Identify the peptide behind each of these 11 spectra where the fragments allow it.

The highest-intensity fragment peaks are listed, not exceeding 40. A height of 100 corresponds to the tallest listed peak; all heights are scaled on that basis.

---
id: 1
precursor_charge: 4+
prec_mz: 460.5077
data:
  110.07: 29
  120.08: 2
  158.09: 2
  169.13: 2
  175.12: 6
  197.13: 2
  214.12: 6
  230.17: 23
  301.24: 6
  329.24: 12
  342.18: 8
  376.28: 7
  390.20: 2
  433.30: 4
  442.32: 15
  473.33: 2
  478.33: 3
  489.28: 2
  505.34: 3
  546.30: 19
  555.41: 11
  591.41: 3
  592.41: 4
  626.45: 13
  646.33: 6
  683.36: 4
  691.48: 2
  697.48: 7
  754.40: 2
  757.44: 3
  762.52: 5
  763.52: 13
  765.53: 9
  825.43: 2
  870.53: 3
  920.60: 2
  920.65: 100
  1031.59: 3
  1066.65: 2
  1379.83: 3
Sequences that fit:
1. [TMT6plex]-C[Carbamidomethyl]FHK[TMT6plex]LASAYGAR (prob. 0.90)
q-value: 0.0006
Source protein: Galectin-3-binding protein (LGALS3BP, Q08380)
Peaks accounted for: 110.07 is imm H | 120.08 is imm F | 158.09 is y1-NH3+ | 175.12 is y1+ | 230.17 is cleaved tag | 390.20 is b1+ | 646.33 is a3+ | 1031.59 is b4+

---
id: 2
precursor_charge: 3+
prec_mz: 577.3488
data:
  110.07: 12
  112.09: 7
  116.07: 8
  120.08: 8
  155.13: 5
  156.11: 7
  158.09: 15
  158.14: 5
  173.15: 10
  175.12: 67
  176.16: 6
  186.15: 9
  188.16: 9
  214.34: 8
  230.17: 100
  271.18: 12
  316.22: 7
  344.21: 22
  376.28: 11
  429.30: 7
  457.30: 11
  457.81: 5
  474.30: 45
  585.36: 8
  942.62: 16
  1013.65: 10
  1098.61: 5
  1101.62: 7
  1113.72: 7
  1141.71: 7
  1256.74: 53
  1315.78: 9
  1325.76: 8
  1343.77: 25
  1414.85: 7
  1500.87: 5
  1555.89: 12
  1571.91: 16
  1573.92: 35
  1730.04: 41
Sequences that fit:
1. [TMT6plex]-NLQK[TMT6plex]AQDSVLR (prob. 0.99)
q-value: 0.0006
Source protein: Structural maintenance of chromosomes protein 4 (SMC4, Q9NTJ3)
Peaks accounted for: 112.09 is imm R-NH3 | 158.09 is y1-NH3+ | 175.12 is y1+ | 230.17 is cleaved tag | 271.18 is y2-NH3+ | 316.22 is a1+ | 344.21 is b1+ | 429.30 is a2+ | 457.30 is b2+ | 474.30 is y4+ | 585.36 is b3+ | 942.62 is b4+ | 1013.65 is b5+ | 1113.72 is a6+ | 1141.71 is b6+ | 1256.74 is b7+ | 1315.78 is a8+ | 1325.76 is b8-H2O+ | 1343.77 is b8+ | 1730.04 is precursor+

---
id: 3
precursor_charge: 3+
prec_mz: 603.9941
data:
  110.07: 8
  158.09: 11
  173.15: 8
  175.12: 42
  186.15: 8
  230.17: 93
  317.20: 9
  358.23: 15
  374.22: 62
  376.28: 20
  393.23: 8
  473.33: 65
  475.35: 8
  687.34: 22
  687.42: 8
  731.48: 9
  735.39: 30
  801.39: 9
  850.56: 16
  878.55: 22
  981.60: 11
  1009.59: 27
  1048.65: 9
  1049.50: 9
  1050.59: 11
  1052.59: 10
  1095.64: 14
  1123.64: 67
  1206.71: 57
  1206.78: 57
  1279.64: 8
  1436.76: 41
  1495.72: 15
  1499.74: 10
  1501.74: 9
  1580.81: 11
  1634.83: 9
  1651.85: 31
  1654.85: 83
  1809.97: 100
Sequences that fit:
1. [TMT6plex]-SGK[TMT6plex]FMNPTDQAR (prob. 0.99)
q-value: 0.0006
Source protein: WW domain-binding protein 11 (WBP11, Q9Y2W2)
Peaks accounted for: 158.09 is y1-NH3+ | 175.12 is y1+ | 230.17 is cleaved tag | 317.20 is b1+ | 374.22 is y3+ | 687.34 is y6+ | 731.48 is b3+ | 801.39 is y7+ | 850.56 is a4+ | 878.55 is b4+ | 981.60 is a5+ | 1009.59 is b5+ | 1095.64 is a6+ | 1123.64 is b6+ | 1436.76 is b9+ | 1809.97 is precursor+

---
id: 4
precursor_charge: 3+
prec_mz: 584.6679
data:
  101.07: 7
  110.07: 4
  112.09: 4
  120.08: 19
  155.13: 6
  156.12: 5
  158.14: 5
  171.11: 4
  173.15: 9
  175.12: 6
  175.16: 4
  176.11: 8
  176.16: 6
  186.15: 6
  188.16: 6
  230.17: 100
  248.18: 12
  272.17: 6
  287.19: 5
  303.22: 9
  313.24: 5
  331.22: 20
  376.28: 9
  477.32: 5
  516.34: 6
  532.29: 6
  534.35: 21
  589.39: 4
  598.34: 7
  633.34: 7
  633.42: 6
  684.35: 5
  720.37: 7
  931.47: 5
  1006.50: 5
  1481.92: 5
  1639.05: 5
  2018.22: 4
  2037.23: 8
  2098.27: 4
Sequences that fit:
1. [TMT6plex]-STNTSQTGLVGTK[TMT6plex] (prob. 0.98)
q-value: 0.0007
Source protein: Sperm-associated antigen 5 (SPAG5, Q96R06)
Peaks accounted for: 101.07 is imm Q | 230.17 is cleaved tag | 376.28 is y1+ | 477.32 is y2+ | 516.34 is y3-H2O+ | 532.29 is b3+ | 534.35 is y3+ | 633.34 is b4+ | 633.42 is y4+ | 720.37 is b5+ | 931.47 is b7-H2O+ | 1006.50 is b8+

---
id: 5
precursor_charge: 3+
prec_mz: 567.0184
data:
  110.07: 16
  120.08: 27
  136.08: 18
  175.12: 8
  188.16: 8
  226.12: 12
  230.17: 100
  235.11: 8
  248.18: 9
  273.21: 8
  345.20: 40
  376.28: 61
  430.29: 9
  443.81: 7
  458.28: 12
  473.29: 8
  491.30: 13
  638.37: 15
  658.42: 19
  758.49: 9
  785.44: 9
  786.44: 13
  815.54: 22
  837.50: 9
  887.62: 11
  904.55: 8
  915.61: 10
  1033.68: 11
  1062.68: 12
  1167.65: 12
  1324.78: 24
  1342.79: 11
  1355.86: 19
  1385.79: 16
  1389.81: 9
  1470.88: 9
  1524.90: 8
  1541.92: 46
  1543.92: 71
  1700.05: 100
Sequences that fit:
1. [TMT6plex]-DIK[TMT6plex]VFFDK[TMT6plex] (prob. 0.99)
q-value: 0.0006
Source protein: Procollagen-lysine,2-oxoglutarate 5-dioxygenase 2 (PLOD2, O00469)
Peaks accounted for: 120.08 is imm F | 230.17 is cleaved tag | 345.20 is b1+ | 376.28 is y1+ | 430.29 is a2+ | 458.28 is b2+ | 473.29 is y2-H2O+ | 491.30 is y2+ | 638.37 is y3+ | 785.44 is y4+ | 815.54 is b3+

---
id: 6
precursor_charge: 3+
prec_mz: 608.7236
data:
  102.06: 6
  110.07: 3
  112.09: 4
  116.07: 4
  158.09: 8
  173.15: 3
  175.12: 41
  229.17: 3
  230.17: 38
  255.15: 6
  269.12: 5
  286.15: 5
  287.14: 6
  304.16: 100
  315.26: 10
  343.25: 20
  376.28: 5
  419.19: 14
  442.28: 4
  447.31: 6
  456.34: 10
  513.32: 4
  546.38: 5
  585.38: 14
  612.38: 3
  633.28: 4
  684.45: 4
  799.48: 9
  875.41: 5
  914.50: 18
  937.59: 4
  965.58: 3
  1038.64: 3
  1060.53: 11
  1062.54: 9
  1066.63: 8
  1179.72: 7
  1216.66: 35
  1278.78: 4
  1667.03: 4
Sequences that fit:
1. [TMT6plex]-QK[TMT6plex]SYTLVVAK[TMT6plex] (prob. 0.90)
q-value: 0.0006
Source protein: Band 4.1-like protein 2 (EPB41L2, O43491)
Peaks accounted for: 230.17 is cleaved tag | 376.28 is y1+ | 447.31 is y2+ | 546.38 is y3+ | 937.59 is a4+ | 965.58 is b4+ | 1038.64 is a5+ | 1066.63 is b5+ | 1179.72 is b6+ | 1278.78 is b7+

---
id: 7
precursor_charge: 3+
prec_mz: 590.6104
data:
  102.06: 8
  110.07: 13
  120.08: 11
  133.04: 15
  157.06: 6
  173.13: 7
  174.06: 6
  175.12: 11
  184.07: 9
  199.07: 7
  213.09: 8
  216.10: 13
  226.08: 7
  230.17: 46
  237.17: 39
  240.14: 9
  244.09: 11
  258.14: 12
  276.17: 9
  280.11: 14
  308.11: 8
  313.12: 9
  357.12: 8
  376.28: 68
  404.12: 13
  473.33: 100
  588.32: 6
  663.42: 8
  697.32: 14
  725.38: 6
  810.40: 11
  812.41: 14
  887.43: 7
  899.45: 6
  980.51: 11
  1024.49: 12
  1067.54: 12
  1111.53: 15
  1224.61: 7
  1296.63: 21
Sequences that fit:
1. [Acetyl]-MNSVGEAC[Carbamidomethyl]TDMK[TMT6plex]R (prob. 0.90)
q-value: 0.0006
Source protein: TP53-regulated inhibitor of apoptosis 1 (TRIAP1, O43715)
Peaks accounted for: 102.06 is imm E | 133.04 is imm C(cam) | 174.06 is b1+ | 175.12 is y1+ | 230.17 is cleaved tag | 357.12 is b3-H2O+ | 663.42 is y3+ | 1296.63 is y9+

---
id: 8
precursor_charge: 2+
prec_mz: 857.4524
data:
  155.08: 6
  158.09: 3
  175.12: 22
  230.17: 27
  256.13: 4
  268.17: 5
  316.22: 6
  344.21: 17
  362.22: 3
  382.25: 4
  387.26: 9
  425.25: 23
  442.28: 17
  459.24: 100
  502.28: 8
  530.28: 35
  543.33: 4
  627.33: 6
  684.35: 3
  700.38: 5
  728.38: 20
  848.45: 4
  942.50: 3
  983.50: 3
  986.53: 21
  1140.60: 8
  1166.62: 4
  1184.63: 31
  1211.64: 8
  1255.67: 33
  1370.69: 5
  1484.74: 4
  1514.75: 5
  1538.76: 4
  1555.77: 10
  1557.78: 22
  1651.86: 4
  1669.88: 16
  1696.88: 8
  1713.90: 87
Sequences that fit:
1. [TMT6plex]-NDAPTPGTSTTPGLR (prob. 0.99)
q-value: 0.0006
Source protein: Transducin-like enhancer protein 3 (TLE3, Q04726)
Peaks accounted for: 155.08 is int PG | 158.09 is y1-NH3+ | 175.12 is y1+ | 230.17 is cleaved tag | 256.13 is int TPG | 268.17 is int PGL | 316.22 is a1+ | 344.21 is b1+ | 425.25 is y4-NH3+ | 442.28 is y4+ | 459.24 is b2+ | 502.28 is a3+ | 530.28 is b3+ | 543.33 is y5+ | 627.33 is b4+ | 700.38 is a5+ | 728.38 is b5+ | 848.45 is precursor-H2O++ | 983.50 is b8+ | 986.53 is y10+ | 1166.62 is y12-H2O+ | 1184.63 is y12+ | 1255.67 is y13+ | 1370.69 is y14+ | 1713.90 is precursor+

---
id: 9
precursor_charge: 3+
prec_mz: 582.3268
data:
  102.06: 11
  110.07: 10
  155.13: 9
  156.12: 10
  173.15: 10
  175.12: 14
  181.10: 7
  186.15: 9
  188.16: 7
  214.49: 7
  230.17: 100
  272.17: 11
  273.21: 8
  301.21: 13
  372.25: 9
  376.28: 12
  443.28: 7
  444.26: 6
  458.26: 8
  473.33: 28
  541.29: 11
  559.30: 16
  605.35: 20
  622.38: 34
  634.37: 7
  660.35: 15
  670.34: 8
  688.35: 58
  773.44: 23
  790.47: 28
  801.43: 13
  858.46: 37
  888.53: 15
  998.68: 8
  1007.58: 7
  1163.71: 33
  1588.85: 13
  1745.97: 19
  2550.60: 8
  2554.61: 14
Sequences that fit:
1. [TMT6plex]-GGGGTELGPPAPPRPR (prob. 0.99)
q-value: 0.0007
Source protein: 7SK snRNA methylphosphate capping enzyme (MEPCE, Q7L2J0)
Peaks accounted for: 102.06 is imm E | 175.12 is y1+ | 230.17 is cleaved tag | 272.17 is y2+ | 444.26 is y8++ | 458.26 is b4+ | 541.29 is b5-H2O+ | 559.30 is b5+ | 605.35 is y5-NH3+ | 622.38 is y5+ | 660.35 is a6+ | 670.34 is b6-H2O+ | 688.35 is b6+ | 773.44 is y7-NH3+ | 790.47 is y7+ | 801.43 is b7+ | 858.46 is b8+

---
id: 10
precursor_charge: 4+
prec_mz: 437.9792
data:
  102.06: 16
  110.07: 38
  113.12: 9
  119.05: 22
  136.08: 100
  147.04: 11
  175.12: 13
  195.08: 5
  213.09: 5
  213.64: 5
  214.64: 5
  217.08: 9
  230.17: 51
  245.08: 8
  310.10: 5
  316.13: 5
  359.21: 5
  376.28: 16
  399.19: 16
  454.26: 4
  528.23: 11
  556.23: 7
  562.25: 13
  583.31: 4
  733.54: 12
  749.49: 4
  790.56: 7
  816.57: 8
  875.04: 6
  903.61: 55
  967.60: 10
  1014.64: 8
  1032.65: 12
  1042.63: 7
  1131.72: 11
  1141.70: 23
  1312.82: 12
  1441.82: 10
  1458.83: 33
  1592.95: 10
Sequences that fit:
1. [TMT6plex]-EAAGSVRTEEVESR (prob. 0.55)
Peaks accounted for: 102.06 is imm E | 175.12 is y1+ | 230.17 is cleaved tag | 359.21 is b1+

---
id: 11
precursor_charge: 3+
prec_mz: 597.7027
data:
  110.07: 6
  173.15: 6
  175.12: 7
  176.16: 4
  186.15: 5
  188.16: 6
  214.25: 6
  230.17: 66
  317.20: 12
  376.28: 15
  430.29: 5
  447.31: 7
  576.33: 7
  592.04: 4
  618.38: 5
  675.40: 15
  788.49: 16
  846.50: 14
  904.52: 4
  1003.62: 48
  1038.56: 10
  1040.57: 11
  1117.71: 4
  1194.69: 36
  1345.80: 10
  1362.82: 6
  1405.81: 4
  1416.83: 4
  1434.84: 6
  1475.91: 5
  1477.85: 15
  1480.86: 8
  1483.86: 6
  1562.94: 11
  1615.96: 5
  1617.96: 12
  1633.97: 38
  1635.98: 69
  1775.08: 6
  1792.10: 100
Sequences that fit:
1. [TMT6plex]-SLTK[TMT6plex]DLGGNAK[TMT6plex] (prob. 0.99)
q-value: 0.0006
Source protein: Isocitrate dehydrogenase [NAD] subunit alpha, mitochondrial (IDH3A, P50213)
Peaks accounted for: 230.17 is cleaved tag | 317.20 is b1+ | 376.28 is y1+ | 430.29 is b2+ | 447.31 is y2+ | 618.38 is y4+ | 675.40 is y5+ | 788.49 is y6+ | 1003.62 is b5+

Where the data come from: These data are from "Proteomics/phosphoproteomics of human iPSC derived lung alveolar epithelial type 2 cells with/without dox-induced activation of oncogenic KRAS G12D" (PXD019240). Material from Homo sapiens was analysed. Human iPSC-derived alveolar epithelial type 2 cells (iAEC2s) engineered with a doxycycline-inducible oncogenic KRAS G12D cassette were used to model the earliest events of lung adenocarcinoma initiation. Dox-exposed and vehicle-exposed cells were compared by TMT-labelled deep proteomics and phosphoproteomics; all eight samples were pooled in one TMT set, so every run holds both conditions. The proteins were cleaved with trypsin. The spectra were recorded on Q Exactive HF-X. Multiply charged fragments may be listed at their singly charged m/z, since the data were charge-deconvoluted.